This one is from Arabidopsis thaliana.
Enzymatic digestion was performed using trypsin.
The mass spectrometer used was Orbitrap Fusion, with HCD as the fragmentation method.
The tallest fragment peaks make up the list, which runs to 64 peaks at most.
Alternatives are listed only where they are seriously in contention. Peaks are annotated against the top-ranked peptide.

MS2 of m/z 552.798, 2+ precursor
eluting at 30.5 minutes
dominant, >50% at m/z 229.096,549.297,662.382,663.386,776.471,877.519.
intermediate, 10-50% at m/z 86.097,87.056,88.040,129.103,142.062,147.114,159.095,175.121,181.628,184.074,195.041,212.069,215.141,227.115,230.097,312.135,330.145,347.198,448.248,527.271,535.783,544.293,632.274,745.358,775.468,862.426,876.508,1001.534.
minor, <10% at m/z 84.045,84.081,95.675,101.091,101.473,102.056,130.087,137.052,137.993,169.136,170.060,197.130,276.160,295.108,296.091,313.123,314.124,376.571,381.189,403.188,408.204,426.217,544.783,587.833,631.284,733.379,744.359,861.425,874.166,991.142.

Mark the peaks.
- 549.297: y5
- 229.096: b2
- 662.382: y6
- 212.069: b2-NH3
- 448.248: y4
- 312.135: b3-H2O
- 775.468: y7
- 86.097: imm(L/I)
- 347.198: y3
- 330.145: b3
- 87.056: a1
- 129.103: y1-H2O
- 215.141: internal TL
- 147.114: y1
- 544.293: p-NH3^2
- 84.081: imm(K-NH3)
- 197.130: internal TL-H2O
- 403.188: internal TTAE
- 84.045: imm(E-H2O)
- 130.087: y1-NH3
- 102.056: imm(E)
- 313.123: b3-NH3
- 276.160: y2

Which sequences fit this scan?
NNTLITTAEK
Confidence: very strong, 99%
Competing matches: none close

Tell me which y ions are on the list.
y1, y2, y3, y4, y5, y6 and y7.

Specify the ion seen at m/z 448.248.
It is y4 at m/z 448.248: the last 4 residues (TAEK), charge 1+.

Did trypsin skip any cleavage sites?
No missed cleavages.